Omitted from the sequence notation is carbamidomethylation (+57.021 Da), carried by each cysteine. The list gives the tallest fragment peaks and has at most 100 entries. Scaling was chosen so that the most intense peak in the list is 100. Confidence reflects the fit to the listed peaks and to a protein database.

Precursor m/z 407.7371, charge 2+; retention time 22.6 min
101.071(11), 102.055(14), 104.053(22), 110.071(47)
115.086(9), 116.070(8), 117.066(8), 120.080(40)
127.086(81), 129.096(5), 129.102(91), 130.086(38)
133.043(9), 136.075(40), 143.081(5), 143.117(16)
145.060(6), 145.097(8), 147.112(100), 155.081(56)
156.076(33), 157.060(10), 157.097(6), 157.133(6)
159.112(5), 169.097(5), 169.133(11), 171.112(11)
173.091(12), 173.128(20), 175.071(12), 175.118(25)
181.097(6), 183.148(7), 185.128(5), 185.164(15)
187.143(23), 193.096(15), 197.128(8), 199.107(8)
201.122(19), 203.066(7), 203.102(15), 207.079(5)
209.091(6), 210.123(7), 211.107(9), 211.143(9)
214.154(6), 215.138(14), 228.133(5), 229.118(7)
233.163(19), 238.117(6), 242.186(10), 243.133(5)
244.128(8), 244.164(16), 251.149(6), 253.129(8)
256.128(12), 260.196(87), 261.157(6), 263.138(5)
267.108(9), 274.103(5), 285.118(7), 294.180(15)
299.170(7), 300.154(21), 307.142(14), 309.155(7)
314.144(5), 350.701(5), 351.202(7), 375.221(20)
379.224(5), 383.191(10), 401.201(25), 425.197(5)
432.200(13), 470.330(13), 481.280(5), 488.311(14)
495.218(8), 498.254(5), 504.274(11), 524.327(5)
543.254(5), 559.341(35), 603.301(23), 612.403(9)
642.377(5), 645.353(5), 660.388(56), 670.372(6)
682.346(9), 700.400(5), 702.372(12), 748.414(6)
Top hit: GPTAIDIK [99%]
Modified residues: none; Calculated monoisotopic mass: 813.4596 Da; Error: +0.0 ppm; Intensity explained: 42%; Bond coverage: 6 of 7; Protein: Metalloendopeptidase (LOC116290999, A0A6P8HE49); Order not shown by the fragments: A4-I5
Fragment ions: 147.112 = y1; 260.196 = y2; 375.221 = y3; 559.341 = y5; 660.388 = y6; 379.224 = y7^2+; 155.081 = b2; 256.128 = b3; 129.102 = y1-H2O; 130.086 = y1-NH3; 242.186 = y2-H2O; 642.377 = y6-H2O; 238.117 = b3-H2O; 309.155 = b4-H2O; 127.086 = a2; 228.133 = a3; 300.154 = AID internal; 401.201 = TAID internal; 498.254 = PTAID internal

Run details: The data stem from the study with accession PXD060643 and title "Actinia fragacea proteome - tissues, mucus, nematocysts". The sample was sourced from Actinia fragacea. Conditions of this sample: extract: SDT buffer protein extract, trypsin digest. The enzyme used for digestion was trypsin. Mass spectrometer: Q Exactive HF.